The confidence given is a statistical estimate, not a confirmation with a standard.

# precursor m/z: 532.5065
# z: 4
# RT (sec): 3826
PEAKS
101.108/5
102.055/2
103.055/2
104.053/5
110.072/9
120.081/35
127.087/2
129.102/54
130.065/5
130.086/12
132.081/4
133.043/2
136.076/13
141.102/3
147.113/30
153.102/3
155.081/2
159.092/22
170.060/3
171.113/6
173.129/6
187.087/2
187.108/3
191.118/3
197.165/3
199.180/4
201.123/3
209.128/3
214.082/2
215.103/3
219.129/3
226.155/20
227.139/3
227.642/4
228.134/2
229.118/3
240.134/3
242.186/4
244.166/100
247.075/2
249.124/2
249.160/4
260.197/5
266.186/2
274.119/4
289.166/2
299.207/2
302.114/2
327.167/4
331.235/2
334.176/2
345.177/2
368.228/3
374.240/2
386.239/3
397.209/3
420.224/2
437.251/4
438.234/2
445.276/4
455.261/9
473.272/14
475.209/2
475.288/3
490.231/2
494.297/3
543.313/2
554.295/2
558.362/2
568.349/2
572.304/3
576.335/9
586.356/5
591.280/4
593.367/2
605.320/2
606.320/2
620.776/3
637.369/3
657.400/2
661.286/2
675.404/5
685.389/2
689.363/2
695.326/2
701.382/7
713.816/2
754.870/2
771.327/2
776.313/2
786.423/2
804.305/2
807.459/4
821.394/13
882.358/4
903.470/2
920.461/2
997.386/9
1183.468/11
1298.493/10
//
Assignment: KLGSSLDWDRAC[+57.0215]FTMDPK
Reliability: 99%
Not ruled out: none close
Chemical formula: C92H143N25O29S2 | Monoisotopic mass: 2125.9925 Da | Share of listed intensity explained: 64% | Organism: Mus musculus | Residues the ladder does not order: K1-L2, D9-C12, M15-D16
Peaks accounted for: 147.113 = y(1), 244.166 = y(2), 490.231 = y(4), 591.280 = y(5), 620.776 = y(10)^2, 713.816 = y(11)^2, 771.327 = y(12)^2, 242.186 = b(2), 299.207 = b(3), 386.239 = b(4), 473.272 = b(5), 586.356 = b(6), 701.382 = b(7), 695.326 = b(12)^2, 129.102 = y(1)-H2O, 130.086 = y(1)-NH3, 226.155 = y(2)-H2O, 227.139 = y(2)-NH3, 141.102 = b(3)-H2O^2, 368.228 = b(4)-H2O, 455.261 = b(5)-H2O, 228.134 = b(5)-H2O^2, 568.349 = b(6)-H2O, 101.108 = a(1), 445.276 = a(5), 558.362 = a(6), 171.113 = internal LG, 173.129 = internal SL-CO, 201.123 = internal SL, 229.118 = internal LD, 247.075 = internal MD, 249.124 = internal FT, 274.119 = internal DW-CO, 302.114 = internal DW, 345.177 = internal LGSS, 104.053 = Imm-M, 120.081 = Imm-F, 133.043 = Imm-C(cam), 159.092 = Imm-W

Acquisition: The sample is from Mus musculus. The sample: fraction: SAX fraction pH 3. The digesting enzyme was trypsin. Fragmentation mode: HCD.